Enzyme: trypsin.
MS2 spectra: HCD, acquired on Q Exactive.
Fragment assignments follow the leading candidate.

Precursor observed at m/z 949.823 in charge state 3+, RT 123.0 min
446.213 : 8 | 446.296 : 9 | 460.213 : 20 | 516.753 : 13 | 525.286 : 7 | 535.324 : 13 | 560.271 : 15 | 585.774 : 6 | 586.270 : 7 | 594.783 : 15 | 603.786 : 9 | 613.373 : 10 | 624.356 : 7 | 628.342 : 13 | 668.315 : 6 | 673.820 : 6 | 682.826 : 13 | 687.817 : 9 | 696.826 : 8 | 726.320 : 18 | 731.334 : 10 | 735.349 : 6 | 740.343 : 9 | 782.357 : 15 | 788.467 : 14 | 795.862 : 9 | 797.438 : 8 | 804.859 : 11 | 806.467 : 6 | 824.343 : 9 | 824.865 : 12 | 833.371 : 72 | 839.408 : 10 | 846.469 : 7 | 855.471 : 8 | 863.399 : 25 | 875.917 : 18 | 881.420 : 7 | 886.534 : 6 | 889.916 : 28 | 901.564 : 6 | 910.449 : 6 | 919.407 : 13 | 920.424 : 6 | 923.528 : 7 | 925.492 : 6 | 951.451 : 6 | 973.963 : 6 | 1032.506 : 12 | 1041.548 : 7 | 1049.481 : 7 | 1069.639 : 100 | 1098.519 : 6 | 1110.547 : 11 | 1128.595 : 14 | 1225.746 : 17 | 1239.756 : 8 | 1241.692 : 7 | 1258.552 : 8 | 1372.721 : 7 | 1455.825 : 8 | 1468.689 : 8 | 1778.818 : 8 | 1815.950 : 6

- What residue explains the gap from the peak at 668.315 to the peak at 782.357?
  Gap 114.042: asparagine (N), residue mass 114.043.

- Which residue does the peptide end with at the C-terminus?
  Lysine [K].

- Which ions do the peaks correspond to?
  {"446.296": "y4", "788.467": "y7 +GWV", "1069.639": "y10 +PAL", "535.324": "y10++", "1239.756": "y12 +GI", "1455.825": "y14 +SE", "1815.950": "y17 +SSW", "668.315": "b5", "782.357": "b6 +N", "919.407": "b7 +H", "460.213": "b7++", "1032.506": "b8 +L", "516.753": "b8++", "560.271": "b9++ +S", "603.786": "b10++ +S", "696.826": "b11++ +W", "740.343": "b12++ +S", "804.859": "b13++ +E", "833.371": "b14++ +G", "1778.818": "b15 +I", "889.916": "b15++", "973.963": "b17++ +PA", "594.783": "b10-H2O++", "687.817": "b11-H2O++", "731.334": "b12-H2O++", "795.862": "b13-H2O++", "824.865": "b14-NH3++"}

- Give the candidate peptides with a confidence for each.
  RSNYFNHLSSWSEGIPALGWVTVVK
Reliability: 0.99
Next best: none close

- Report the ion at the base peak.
  m/z: 1069.639 | Ion: y10 | Description: the last 10 residues (PALGWVTVVK), charge 1+

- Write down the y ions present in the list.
  y4, y7, y10, y12, y14 and y17.

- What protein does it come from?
  Adenylyl cyclase-associated protein (NEMVEDRAFT_v1g161560, A7RQH5), residues 121 to 145.